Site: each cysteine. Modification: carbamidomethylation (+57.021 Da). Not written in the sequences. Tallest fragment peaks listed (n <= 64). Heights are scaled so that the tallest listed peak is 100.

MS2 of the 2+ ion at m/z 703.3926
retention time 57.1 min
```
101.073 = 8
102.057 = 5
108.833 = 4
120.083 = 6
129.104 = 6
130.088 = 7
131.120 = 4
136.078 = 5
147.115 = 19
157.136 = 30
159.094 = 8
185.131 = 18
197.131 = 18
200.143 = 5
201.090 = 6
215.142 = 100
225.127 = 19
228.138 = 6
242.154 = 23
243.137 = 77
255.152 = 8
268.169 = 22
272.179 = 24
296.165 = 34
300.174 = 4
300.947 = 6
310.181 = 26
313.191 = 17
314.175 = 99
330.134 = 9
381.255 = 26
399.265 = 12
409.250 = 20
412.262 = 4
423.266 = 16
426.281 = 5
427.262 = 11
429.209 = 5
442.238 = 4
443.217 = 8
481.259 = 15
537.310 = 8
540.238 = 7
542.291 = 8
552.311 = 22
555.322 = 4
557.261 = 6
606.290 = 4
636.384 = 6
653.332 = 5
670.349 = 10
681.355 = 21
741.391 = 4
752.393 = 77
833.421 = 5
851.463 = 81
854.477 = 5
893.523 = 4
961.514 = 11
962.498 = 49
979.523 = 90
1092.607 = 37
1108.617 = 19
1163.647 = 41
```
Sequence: ELAIQVAEELYK
Probability correct: 99%
Modifications: none
Molecular formula: C64H104N14O21
Theoretical neutral mass: 1404.7500 Da
Mass error: +14.6 ppm
Explained intensity: 83%
Cleavages seen: 10 of 11
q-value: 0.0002
Protein's organism: Brochothrix thermosphacta
Precursor neutral mass: 1404.771 Da
Order not fixed by the main ion series: E1-L2
Ions assigned:
```
101.073 = 8 Q immonium
102.057 = 5 a1
108.833 = 4 ?
120.083 = 6 ?
129.104 = 6 y1-H2O
130.088 = 7 y1-NH3
131.120 = 4 ?
136.078 = 5 Y immonium
147.115 = 19 y1
157.136 = 30 internal-LA-CO
159.094 = 8 ?
185.131 = 18 internal-LA
197.131 = 18 ?
200.143 = 5 internal-QV-CO
201.090 = 6 internal-AE
215.142 = 100 a2
225.127 = 19 b2-H2O
228.138 = 6 internal-QV
242.154 = 23 internal-IQ
243.137 = 77 b2
255.152 = 8 ?
268.169 = 22 ?
272.179 = 24 ?
296.165 = 34 b3-H2O
300.174 = 4 ?
300.947 = 6 ?
310.181 = 26 y2
313.191 = 17 internal-AIQ
314.175 = 99 b3
330.134 = 9 internal-AEE
381.255 = 26 ?
399.265 = 12 a4
409.250 = 20 b4-H2O
412.262 = 4 internal-AIQV
423.266 = 16 y3
426.281 = 5 ?
427.262 = 11 b4
429.209 = 5 ?
442.238 = 4 ?
443.217 = 8 internal-AEEL
481.259 = 15 y8-H2O 2+
537.310 = 8 b5-H2O
540.238 = 7 ?
542.291 = 8 ?
552.311 = 22 y4
555.322 = 4 b5
557.261 = 6 ?
606.290 = 4 ?
636.384 = 6 b6-H2O
653.332 = 5 ?
670.349 = 10 ?
681.355 = 21 y5
741.391 = 4 ?
752.393 = 77 y6
833.421 = 5 ?
851.463 = 81 y7
854.477 = 5 b8
893.523 = 4 ?
961.514 = 11 y8-H2O
962.498 = 49 y8-NH3
979.523 = 90 y8
1092.607 = 37 y9
1108.617 = 19 ?
1163.647 = 41 y10
```

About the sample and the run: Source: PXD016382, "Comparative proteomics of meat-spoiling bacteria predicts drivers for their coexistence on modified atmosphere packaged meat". Experimental condition: material: bacterial cells; medium: meat simulation medium; time: exponential growth phase. Protease for the digest: trypsin. Measured on Q Exactive HF-X (HCD).